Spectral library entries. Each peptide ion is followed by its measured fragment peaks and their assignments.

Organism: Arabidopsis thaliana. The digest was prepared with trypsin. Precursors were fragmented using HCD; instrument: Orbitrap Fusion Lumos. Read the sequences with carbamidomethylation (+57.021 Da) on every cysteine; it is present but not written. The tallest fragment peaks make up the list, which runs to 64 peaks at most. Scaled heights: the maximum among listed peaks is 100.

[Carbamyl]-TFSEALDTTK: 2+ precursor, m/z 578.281
110.071|11, 117.066|4 <a1>, 120.081|100 <imm F>, 129.102|22 <y1-H2O>, 130.086|7 <y1-NH3>, 136.076|21
143.118|9, 145.061|17 <b1>, 147.113|18 <y1>, 168.077|7, 171.113|7, 173.129|5
175.119|6, 178.353|4, 199.072|5 <internal SE-H2O>, 201.124|5, 207.113|7 <internal FS-CO>, 210.026|5
212.104|5, 215.139|16, 217.082|7 <internal SE>, 221.129|43, 233.165|6, 235.108|6 <internal FS>
240.135|6, 244.093|4, 244.166|9, 248.161|8 <y2>, 249.124|13, 274.119|28 <b2-H2O>
288.120|6 <internal SEA>, 292.130|6 <b2>, 318.145|5, 346.140|5, 349.209|17 <y3>, 361.152|10 <b3-H2O>
379.163|4 <b3>, 464.237|22 <y4>, 490.195|7 <b4-H2O>, 497.252|4 <y9-H2O++>, 547.775|5, 549.315|5
569.289|6, 615.845|5, 648.358|43 <y6>, 663.355|7, 671.406|5, 689.380|4
700.409|4, 712.339|4, 759.392|8 <y7-H2O>, 777.401|29 <y7>, 785.416|9, 786.430|7
802.395|5, 806.464|4, 807.463|4, 813.494|5, 846.422|9 <y8-H2O>, 864.433|80 <y8>
894.451|5, 987.538|6, 993.490|5 <y9-H2O>, 1011.501|26 <y9>
Probability correct: 85%

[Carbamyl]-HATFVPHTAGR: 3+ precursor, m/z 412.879
120.081|33 <imm F>, 129.102|12, 141.103|6, 147.113|6, 153.077|30 <a1>, 157.097|7
157.134|16, 166.061|7, 169.097|10, 175.119|13 <y1>, 181.072|21 <b1>, 181.109|8
185.092|6, 185.129|12, 207.088|8, 207.124|10 <internal PH-CO>, 209.104|22, 219.150|9
221.129|11 <internal TF-CO>, 235.119|29 <internal PH>, 249.124|17 <internal TF>, 252.110|8 <b2>, 256.130|9, 262.141|18 <y5-H2O++>
271.146|24 <y5++>, 290.125|7, 302.151|29, 303.178|20 <y3>, 310.668|32 <y6-H2O++>, 318.120|13
319.673|47 <y6++>, 336.131|17, 353.157|6 <b3>, 360.200|6 <y7-H2O++>, 386.215|9 <y4-H2O>, 392.541|15
395.197|8, 398.545|15, 401.202|7, 403.231|9, 404.226|83 <y4>, 433.278|8
437.195|10, 439.209|7, 457.220|15, 465.189|13, 482.218|8 <b4-H2O>, 482.759|30
483.200|14, 523.274|11 <y5-H2O>, 526.277|7, 528.294|6, 541.285|41 <y5>, 554.275|6
556.289|21, 582.270|9, 620.327|16 <y6-H2O>, 621.322|9, 638.338|100 <y6>, 649.352|18
722.312|7, 737.406|7 <y7>, 796.421|20, 867.457|16 <y8-NH3>
Probability correct: 90%

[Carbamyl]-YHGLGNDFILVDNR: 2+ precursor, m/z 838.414
147.113|9, 156.077|8, 159.092|28, 166.061|9, 175.119|19 <y1>, 178.355|36
183.149|13, 195.087|20 <internal HG>, 197.128|8, 199.180|10, 211.144|9, 212.103|20
214.119|10, 215.139|11, 219.149|10, 226.119|10, 243.134|10, 247.143|8
272.134|13 <y2-NH3>, 273.135|23, 286.140|12, 289.162|100 <y2>, 301.130|36, 325.187|8
329.147|36 <internal VDN>, 340.187|8, 344.135|42 <b2>, 358.151|22, 384.131|8, 401.158|38 <b3>
404.190|16 <y3>, 442.230|21 <internal LVDN>, 457.241|13, 486.245|10 <a4>, 503.255|13 <y4>, 511.325|56
514.246|11 <b4>, 616.341|23 <y5>, 635.315|16, 697.402|12, 726.381|8 <y13-H2O++>, 726.875|10
729.425|12 <y6>, 735.380|62 <y13++>, 799.396|19, 816.916|16, 829.909|14, 869.517|8
876.494|30 <y7>, 918.489|13, 991.524|15 <y8>, 1065.558|13, 1101.501|8, 1105.569|18 <y9>
1106.588|9, 1122.580|38, 1162.587|68 <y10>, 1181.598|8, 1206.614|8, 1218.719|12
1235.663|22, 1275.668|26 <y11>, 1315.671|11 <y12-NH3>, 1332.691|91 <y12>
Probability correct: 90%